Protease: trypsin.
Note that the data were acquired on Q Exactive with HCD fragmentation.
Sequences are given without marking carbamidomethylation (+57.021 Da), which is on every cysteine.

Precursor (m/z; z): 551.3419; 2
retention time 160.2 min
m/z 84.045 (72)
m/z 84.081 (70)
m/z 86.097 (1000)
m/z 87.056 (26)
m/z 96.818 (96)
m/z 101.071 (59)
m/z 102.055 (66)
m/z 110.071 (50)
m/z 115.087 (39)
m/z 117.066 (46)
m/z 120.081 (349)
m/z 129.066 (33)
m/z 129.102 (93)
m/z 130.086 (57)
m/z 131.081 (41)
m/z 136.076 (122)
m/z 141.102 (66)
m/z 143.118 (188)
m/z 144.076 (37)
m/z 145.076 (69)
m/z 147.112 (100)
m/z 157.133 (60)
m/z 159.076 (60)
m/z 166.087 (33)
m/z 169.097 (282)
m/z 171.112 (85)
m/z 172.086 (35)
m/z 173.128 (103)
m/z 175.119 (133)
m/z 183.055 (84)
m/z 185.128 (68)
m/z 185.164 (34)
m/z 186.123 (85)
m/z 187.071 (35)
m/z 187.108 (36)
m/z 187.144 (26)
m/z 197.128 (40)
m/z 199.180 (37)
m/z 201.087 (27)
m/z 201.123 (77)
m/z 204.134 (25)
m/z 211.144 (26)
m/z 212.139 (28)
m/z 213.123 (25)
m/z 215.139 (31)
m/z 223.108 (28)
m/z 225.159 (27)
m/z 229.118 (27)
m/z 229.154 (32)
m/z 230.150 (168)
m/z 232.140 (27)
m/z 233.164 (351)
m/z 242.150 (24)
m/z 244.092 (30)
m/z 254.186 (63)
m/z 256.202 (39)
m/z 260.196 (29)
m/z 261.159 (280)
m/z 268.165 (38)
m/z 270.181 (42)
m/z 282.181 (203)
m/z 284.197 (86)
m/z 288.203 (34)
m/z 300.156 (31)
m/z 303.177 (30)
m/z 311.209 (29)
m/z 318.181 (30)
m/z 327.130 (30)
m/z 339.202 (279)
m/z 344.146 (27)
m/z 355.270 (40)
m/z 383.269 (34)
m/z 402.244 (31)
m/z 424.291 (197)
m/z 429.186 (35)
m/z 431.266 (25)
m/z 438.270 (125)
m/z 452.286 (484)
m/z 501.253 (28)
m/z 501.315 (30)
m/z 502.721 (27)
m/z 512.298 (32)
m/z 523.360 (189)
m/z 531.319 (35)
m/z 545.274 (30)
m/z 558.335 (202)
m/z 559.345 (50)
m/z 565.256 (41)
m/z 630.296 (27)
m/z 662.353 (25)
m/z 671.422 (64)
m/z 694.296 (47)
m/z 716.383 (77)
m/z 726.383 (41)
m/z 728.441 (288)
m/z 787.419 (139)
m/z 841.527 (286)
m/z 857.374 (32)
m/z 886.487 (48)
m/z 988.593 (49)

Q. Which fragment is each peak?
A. 84.045 immonium Q-NH3 | 86.097 immonium L/I | 101.071 immonium Q | 120.081 immonium F | 175.119 y1 | 233.164 a2 | 261.159 b2 | 270.181 internal LGV | 284.197 internal LGL | 303.177 y2 | 318.181 internal FLG | 402.244 y3 | 431.266 b4 | 501.315 y4 | 558.335 y5 | 671.422 y6 | 728.441 y7 | 841.527 y8 | 988.593 y9

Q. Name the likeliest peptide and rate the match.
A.
1) IFLGLGVVQR (prob. 0.99)

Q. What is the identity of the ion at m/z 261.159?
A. m/z 261.159 = b2; the first 2 residues (IF), charge 1+.

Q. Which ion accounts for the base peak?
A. mz=86.097; ion=immonium L/I; description=the immonium ion of leucine or isoleucine

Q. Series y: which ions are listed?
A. y1, y2, y3, y4, y5, y6, y7, y8 and y9.

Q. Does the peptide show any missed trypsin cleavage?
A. No missed sites.